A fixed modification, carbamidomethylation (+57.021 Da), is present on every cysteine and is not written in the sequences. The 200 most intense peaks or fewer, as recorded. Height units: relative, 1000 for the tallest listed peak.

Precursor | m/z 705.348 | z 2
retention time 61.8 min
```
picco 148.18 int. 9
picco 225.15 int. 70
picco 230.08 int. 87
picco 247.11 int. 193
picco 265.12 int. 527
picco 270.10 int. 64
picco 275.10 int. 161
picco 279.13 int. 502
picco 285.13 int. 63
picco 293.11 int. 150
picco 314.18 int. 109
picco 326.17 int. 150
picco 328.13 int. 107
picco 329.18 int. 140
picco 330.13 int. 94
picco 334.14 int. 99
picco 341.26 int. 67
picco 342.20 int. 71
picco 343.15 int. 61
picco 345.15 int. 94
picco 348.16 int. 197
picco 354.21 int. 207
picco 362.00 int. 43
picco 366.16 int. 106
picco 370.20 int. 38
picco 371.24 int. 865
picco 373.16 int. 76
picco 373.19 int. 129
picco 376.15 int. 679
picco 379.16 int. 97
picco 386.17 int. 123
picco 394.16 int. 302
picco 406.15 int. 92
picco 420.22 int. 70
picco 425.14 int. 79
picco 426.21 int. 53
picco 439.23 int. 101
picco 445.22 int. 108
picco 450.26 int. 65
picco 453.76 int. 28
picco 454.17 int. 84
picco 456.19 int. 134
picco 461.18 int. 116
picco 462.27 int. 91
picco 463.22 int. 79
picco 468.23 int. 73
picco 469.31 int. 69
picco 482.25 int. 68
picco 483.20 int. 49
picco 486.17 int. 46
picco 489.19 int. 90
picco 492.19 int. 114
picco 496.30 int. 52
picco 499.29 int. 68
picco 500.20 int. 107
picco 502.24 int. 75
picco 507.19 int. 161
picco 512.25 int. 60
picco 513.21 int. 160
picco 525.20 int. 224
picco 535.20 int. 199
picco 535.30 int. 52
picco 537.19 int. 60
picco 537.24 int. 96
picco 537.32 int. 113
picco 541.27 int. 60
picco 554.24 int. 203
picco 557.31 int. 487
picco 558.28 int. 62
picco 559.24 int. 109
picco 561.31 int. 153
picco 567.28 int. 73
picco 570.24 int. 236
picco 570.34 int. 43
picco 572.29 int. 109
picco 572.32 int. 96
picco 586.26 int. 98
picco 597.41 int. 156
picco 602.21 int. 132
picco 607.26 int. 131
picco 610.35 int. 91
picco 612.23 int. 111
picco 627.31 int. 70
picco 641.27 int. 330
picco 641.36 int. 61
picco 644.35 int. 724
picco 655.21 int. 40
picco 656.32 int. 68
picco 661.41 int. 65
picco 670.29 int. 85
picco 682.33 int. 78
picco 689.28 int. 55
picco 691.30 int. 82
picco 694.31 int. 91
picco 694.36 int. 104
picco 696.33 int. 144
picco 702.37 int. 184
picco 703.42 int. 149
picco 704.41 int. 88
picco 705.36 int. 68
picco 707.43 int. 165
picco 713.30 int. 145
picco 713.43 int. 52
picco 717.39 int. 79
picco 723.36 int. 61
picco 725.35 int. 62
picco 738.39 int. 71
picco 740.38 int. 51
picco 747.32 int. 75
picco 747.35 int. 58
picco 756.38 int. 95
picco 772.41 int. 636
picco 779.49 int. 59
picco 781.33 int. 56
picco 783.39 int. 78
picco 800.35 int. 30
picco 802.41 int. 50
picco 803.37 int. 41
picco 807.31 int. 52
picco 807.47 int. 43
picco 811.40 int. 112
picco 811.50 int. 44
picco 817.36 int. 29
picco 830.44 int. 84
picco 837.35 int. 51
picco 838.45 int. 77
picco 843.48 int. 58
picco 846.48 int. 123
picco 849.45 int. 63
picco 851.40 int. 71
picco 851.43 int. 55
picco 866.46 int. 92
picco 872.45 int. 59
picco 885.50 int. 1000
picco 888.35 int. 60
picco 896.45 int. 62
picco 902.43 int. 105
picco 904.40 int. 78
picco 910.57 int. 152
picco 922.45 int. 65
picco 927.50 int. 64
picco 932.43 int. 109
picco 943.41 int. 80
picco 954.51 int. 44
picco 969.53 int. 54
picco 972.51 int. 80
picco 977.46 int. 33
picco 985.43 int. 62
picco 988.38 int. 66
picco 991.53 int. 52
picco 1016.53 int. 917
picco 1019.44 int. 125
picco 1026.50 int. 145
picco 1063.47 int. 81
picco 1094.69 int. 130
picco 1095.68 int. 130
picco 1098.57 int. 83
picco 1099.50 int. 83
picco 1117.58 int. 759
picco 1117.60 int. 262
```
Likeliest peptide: [Acetyl]-SYTMLQSWPVR
Certainty: probable, 85%
Elemental formula: C64H96N16O18S; Order not fixed by the main ion series: S1-Y2, P9-R11
Peak annotations:
| m/z | ion |
|---|---|
| 265.12 | a2 |
| 275.10 | b2-18 |
| 293.11 | b2 |
| 354.21 | y3-17 |
| 366.16 | a3 |
| 371.24 | y3 |
| 373.19 | internal-MLQ |
| 376.15 | b3-18 |
| 394.16 | b3 |
| 507.19 | b4-18 |
| 525.20 | b4 |
| 557.31 | y4 |
| 644.35 | y5 |
| 772.41 | y6 |
| 885.50 | y7 |
| 1016.53 | y8 |
| 1117.58 | y9 |

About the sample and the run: Biological source: Arabidopsis thaliana. Sample details: extract: IgG bead affinity purification, in-gel tryptic digest. Cleaved with trypsin. Measured on maXis.